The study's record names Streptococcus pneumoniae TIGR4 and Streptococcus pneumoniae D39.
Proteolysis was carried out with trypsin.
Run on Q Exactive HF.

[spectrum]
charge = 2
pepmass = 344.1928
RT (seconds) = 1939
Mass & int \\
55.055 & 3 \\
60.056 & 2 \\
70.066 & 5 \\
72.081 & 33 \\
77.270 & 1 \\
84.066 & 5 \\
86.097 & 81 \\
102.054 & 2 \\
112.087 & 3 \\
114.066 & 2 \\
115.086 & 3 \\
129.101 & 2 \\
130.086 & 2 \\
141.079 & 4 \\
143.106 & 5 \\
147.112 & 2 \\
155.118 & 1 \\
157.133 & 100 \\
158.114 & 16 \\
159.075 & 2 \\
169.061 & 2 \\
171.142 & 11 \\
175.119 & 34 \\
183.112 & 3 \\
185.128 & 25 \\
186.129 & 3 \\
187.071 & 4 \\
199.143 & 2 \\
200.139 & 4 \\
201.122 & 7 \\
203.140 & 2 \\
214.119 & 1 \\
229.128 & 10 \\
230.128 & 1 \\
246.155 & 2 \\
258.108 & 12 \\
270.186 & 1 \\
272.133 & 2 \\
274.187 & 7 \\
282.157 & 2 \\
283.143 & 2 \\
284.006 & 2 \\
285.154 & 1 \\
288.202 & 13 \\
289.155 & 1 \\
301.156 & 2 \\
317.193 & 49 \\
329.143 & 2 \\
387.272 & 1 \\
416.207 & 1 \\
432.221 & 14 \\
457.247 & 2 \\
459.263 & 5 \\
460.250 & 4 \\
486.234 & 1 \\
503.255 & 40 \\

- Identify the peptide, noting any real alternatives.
  ALADAAR (prob. 0.98)

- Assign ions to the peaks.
  175.12 = y1+ +R, 246.16 = y2+ +A, 317.19 = y3+ +A, 432.22 = y4+ +D, 503.26 = y5+ +A, 185.13 = b2+ +AL, 229.13 = y2-NH3+, 486.23 = y5-NH3+, 157.13 = a2+, 159.08 = internal-AD-CO, 187.07 = internal-AD, 258.11 = internal-ADA, 329.14 = internal-ADAA, 86.10 = imm L/I, 112.09 = imm R-NH3